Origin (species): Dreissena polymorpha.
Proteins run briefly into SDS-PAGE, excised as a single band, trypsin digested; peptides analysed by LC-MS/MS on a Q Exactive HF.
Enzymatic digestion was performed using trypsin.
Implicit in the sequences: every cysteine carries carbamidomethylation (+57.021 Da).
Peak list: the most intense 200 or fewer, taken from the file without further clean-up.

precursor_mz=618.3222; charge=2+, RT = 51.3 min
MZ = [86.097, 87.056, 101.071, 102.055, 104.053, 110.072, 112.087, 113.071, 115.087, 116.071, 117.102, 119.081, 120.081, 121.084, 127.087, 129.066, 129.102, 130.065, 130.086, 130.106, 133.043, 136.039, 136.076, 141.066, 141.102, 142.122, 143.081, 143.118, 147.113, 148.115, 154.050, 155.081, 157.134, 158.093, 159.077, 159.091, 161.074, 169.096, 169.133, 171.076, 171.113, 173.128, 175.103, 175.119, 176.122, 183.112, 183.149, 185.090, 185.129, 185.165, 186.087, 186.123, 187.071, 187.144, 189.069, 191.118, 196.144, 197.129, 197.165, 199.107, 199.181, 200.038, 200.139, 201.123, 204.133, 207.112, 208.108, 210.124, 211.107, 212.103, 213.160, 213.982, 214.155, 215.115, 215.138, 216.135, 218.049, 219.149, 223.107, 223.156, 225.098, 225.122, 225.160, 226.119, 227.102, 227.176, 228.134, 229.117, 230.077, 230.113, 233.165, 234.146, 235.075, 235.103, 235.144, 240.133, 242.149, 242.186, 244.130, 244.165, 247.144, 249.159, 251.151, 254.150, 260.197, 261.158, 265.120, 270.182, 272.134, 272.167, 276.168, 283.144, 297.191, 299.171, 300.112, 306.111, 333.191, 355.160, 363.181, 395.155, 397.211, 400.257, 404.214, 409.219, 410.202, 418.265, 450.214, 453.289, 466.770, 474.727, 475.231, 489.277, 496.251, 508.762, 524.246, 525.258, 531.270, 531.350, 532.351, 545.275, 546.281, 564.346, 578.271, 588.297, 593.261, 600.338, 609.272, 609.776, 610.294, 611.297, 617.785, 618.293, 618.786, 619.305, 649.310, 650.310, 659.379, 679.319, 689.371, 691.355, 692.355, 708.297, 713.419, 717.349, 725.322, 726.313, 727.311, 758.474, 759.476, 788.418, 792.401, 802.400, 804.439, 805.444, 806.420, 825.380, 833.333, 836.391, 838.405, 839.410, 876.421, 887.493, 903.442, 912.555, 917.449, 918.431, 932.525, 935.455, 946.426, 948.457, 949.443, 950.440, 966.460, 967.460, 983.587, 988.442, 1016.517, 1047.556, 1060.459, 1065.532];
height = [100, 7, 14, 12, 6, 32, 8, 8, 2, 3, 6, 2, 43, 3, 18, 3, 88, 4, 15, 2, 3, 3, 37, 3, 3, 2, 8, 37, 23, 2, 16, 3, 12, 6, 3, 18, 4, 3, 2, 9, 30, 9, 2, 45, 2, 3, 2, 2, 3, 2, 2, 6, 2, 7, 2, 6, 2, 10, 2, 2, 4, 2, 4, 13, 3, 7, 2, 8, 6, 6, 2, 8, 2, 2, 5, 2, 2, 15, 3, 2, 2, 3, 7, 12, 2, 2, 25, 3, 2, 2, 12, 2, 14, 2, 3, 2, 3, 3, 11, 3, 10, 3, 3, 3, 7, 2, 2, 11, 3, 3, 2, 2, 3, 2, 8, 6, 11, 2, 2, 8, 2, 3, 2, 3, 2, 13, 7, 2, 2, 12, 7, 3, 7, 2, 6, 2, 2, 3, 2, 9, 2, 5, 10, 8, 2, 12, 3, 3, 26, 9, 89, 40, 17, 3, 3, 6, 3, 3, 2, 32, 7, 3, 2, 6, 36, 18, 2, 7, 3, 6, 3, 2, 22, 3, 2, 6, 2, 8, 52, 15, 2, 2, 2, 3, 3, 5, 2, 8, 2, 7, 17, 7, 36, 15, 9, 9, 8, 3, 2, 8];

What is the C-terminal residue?
Arginine [R].

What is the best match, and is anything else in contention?
#1 GLVQLDNYGTR: 0.99

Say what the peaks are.
175.119: y1, 276.168: y2, 333.191: y3, 496.251: y4, 610.294: y5, 725.322: y6, 838.405: y7, 966.460: y8, 1065.532: y9, 171.113: b2, 270.182: b3, 158.093: y1-NH3, 708.297: y6-NH3, 948.457: y8-H2O, 949.443: y8-NH3, 474.727: y8-H2O²⁺, 143.118: a2, 242.186: a3, 86.097: immonium L/I, 87.056: immonium N, 101.071: immonium Q, 112.087: immonium R-NH3, 136.076: immonium Y, 176.122: y1 M+1, 475.231: y8-H2O²⁺ M+1, 611.297: y5 M+1, 839.410: y7 M+1, 950.440: y8-NH3 M+1, 967.460: y8 M+1

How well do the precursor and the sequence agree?
The error is -0.6 ppm, given a calculated m/z of 618.3226.